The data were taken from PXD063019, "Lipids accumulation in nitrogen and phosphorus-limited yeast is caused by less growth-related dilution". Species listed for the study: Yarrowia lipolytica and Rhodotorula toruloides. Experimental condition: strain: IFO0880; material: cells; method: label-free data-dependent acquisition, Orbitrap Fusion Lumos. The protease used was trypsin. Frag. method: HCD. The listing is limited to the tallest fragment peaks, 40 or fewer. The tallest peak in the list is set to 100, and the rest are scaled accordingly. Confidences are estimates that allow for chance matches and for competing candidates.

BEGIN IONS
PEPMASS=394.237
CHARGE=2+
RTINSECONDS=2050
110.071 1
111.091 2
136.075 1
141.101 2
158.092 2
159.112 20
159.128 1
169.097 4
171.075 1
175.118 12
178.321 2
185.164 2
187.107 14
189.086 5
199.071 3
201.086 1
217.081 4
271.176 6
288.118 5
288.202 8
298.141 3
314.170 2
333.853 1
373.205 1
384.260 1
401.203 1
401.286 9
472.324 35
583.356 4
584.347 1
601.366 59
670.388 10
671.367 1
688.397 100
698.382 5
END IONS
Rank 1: VSEAILR
Confidence in the match: uncertain, 50%
Not ruled out: VSEALLR (uncertain, 50%)
Observed mass: 786.459 Da
Fragment matches, taking the likeliest candidate: 158.09 y_1-NH3 | 159.11 a_2 | 169.10 b_2-H2O | 175.12 y_1 | 187.11 b_2 | 189.09 int. SE-CO | 199.07 int. SE-H2O | 201.09 int. EA | 217.08 int. SE | 271.18 y_2-NH3 | 288.12 int. SEA | 288.20 y_2 | 298.14 b_3-H2O | 314.17 int. EAI | 384.26 y_3-NH3 | 401.20 int. SEAI | 401.29 y_3 | 472.32 y_4 | 583.36 y_5-H2O | 601.37 y_5 | 670.39 y_6-H2O | 671.37 y_6-NH3 | 688.40 y_6